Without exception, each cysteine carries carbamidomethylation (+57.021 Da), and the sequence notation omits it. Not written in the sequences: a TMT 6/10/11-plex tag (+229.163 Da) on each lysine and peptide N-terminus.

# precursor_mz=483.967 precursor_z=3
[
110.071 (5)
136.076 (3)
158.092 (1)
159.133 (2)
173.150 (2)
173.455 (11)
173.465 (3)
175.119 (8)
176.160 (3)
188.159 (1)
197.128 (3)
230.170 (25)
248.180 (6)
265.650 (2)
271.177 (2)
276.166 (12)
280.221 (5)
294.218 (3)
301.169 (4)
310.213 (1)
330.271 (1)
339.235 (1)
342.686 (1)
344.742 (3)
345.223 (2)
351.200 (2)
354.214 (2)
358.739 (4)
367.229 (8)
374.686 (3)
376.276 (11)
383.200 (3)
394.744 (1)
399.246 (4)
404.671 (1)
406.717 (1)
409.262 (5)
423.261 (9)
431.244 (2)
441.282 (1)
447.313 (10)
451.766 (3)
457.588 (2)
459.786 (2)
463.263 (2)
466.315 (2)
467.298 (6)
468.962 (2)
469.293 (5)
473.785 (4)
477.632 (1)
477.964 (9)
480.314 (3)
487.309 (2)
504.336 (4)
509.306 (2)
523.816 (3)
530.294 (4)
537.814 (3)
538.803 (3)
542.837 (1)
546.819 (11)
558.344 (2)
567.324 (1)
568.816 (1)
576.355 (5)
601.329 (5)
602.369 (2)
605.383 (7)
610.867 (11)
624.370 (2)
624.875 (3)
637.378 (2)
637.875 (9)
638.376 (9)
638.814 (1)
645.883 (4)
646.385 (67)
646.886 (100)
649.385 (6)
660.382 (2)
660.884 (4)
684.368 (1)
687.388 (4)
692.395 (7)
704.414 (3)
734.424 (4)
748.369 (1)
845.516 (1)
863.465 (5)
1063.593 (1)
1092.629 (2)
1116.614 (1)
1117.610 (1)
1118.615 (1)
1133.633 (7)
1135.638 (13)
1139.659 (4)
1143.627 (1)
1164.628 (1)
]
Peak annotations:
376.276,y1+
605.383,y4+
734.424,y5+
863.465,y6+
294.218,b1++
358.739,b2++
845.516,b3+
423.261,b3++
451.766,b4++
537.814,b6++
477.964,prec-H2O+++
230.170,cleaved tag
Assignment: KEEGATK
Match confidence: probable, 90%
Competing matches: -
Calculated mass: 1448.8807 Da
Backbone bonds with an ion: 5 of 6
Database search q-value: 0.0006
Protein match: Uncharacterized protein C6orf132 (C6orf132, Q5T0Z8)
Position in protein: 326-332
Taxon: Homo sapiens
Order taken from the database: A5-T6

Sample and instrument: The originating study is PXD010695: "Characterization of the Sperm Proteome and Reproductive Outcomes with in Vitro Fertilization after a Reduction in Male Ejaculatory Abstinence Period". Source organism: Homo sapiens. Conditions of this sample: material: sperm from semen; clinical group: normal. Digestion enzyme: trypsin. Setup: Orbitrap Fusion, HCD.